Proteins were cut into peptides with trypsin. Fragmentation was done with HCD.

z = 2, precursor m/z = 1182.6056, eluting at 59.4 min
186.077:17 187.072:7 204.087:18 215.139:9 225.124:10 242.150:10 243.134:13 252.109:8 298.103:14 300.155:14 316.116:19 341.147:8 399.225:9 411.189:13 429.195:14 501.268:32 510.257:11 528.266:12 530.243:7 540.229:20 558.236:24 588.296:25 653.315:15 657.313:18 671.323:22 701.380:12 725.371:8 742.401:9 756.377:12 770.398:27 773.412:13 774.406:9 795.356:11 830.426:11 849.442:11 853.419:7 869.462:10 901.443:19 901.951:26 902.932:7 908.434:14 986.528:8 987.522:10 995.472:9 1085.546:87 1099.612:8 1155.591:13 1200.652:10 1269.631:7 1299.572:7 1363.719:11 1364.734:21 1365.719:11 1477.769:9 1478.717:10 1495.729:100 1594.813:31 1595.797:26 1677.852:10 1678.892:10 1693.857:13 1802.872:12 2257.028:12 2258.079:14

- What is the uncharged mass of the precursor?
  (m/z − 1.00728) × 2 = 2363.197 Da.

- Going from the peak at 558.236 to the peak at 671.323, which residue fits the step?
  A difference of 113.087 is observed; it matches leucine or isoleucine (L/I), residue mass 113.084.

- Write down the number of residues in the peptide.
  Residue count: 21.

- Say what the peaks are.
  501.268 = y4 | 588.296 = y5 +S | 701.380 = y6 +I | 830.426 = y7 +E | 1155.591 = y10 +PVE | 1269.631 = y11 +N | 1495.729 = y13 +PE | 1594.813 = y14 +V | 1693.857 = y15 +V | 243.134 = b2 +EI | 429.195 = b4 +EG | 558.236 = b5 +E | 671.323 = b6 +L | 770.398 = b7 +V | 869.462 = b8 +V | 1478.717 = y13-NH3 | 225.124 = b2-H2O | 411.189 = b4-H2O | 540.229 = b5-H2O | 653.315 = b6-H2O | 215.139 = a2 | 530.243 = a5 | 742.401 = a7 | 187.072 = internal-EG | 298.103 = internal-EGE-H2O | 300.155 = internal-IEG | 316.116 = internal-EGE | 341.147 = internal-PEN | 399.225 = internal-GELV

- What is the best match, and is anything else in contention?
  EIEGELVVPENPVEEISPEQK (confidence 90%)